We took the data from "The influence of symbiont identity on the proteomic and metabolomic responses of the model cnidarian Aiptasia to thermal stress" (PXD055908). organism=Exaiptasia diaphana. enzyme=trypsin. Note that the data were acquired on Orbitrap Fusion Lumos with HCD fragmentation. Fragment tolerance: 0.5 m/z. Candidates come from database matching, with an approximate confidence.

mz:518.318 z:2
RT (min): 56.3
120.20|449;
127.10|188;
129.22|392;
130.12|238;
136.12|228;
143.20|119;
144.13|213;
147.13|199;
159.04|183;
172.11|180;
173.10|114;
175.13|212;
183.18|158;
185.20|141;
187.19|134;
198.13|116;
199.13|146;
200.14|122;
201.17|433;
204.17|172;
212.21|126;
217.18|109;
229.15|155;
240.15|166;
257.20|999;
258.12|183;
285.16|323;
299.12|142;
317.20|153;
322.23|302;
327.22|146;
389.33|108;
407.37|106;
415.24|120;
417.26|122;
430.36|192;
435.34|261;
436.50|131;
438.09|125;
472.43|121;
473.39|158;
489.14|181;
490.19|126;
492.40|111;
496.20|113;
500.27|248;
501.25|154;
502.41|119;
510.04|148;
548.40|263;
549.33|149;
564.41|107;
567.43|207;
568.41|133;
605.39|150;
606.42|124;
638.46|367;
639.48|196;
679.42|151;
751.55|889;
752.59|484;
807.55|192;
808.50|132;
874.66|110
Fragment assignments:
y1 +K 147.13
y2 +G 204.17
y3 +L 317.20
y4 +L 430.36
y5 +H 567.43
y6 +A 638.46
y7 +L 751.55
b1 +(+57.02)-N 172.11
b2 +I 285.16
y1-H2O 129.22
y2-NH3 187.19
a1 144.13
a2 257.20
y6 isotope 639.48
y7 isotope 752.59
ID: (+57.02)-NILAHLLGK, 0.90
Chemical formula: C47H82N14O12
Source protein: Uncharacterized protein (A0A913YQI2)
Neutral mass: 1034.621 Da
Order taken from the database: none